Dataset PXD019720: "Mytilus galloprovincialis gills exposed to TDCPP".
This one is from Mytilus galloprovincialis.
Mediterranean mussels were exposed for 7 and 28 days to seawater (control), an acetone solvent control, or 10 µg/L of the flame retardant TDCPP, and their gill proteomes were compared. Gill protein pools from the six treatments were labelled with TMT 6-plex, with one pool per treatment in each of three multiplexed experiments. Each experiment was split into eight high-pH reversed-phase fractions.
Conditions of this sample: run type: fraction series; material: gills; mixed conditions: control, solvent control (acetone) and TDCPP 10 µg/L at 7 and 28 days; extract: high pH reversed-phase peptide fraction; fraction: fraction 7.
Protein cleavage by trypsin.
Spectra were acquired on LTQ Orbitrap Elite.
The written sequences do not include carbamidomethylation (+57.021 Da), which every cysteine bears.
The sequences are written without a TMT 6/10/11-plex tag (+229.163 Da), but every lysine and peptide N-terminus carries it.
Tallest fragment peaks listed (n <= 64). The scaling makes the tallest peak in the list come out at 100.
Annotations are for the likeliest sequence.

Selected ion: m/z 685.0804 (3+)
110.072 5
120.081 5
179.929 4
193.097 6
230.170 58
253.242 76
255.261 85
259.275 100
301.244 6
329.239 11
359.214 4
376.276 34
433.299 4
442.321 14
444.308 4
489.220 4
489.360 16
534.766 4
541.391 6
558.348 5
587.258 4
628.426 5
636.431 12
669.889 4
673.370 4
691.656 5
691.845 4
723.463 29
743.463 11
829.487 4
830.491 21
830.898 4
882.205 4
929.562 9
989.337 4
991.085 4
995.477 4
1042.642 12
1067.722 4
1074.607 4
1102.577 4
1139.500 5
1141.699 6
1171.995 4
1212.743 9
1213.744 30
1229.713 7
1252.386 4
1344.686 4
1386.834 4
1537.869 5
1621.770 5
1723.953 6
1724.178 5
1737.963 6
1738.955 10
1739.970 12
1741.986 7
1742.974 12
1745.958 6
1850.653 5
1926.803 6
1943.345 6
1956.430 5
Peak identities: immonium F at 120.081, cleaved tag at 230.170, b1 at 359.214, y1 at 376.276, y2 at 489.360, b6²⁺ at 558.348, y3 at 636.431, y4 at 723.463, b11-H2O²⁺ at 830.491, b7 at 1229.713
Putative IDs:
  EKLTANNTSFLK - confident, 99%
PTMs: only the fixed ones | Formula: C84[13C]12H160N19[15N]3O26 | Precursor error: +0.3 ppm | Cleavages seen: 7 of 11
Probably co-isolated: VLVSGPGVGK (2+, m/z 685.94): y2 at 433.299, b2 at 442.321, b3 at 541.391, b4 at 628.426, y6 at 743.463, y8 at 929.562, y9 at 1042.642